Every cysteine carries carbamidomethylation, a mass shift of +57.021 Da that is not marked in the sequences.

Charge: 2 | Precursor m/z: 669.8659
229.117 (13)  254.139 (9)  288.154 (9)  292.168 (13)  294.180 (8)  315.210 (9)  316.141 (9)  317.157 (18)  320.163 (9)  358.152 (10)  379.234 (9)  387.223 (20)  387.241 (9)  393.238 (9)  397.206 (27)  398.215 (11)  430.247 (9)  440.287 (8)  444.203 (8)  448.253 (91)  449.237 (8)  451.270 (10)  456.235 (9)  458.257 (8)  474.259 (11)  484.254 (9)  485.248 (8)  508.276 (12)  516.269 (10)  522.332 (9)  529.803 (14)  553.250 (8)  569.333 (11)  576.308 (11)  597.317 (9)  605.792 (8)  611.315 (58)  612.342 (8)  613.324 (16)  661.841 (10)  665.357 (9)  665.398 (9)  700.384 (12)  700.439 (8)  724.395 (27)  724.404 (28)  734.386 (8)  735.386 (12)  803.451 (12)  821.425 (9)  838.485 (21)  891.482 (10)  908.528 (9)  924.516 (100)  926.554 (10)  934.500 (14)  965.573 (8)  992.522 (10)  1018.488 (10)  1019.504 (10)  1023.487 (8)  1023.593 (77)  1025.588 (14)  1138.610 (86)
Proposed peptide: SIDVSLLYGPFK
Reliability: confident
Could also be: none found
PTMs: none
Molecular formula: C64H99N13O18
Calculated monoisotopic mass: 1337.7231 Da
Share of listed intensity explained: 49%
Backbone bonds with an ion: 7 of 11
Taxon: Caulobacter vibrioides
Observed mass: 1337.717 Da
Stretches of unproven order: S1-I2, S5-L6, G9-P10, F11-K12
Peak labels:
229.117 internal-ID
288.154 a3
294.180 y2
397.206 b4-H2O
430.247 y4-H2O
448.253 y4
597.317 b6-H2O
611.315 y5
724.404 y6
891.482 b8
924.516 y8
1023.593 y9
1138.610 y10

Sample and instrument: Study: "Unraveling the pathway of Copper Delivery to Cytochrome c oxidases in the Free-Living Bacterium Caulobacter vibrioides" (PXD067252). The sample is from Caulobacter vibrioides NA1000. The sample was digested using trypsin. For these measurements the instrument was timsTOF Pro.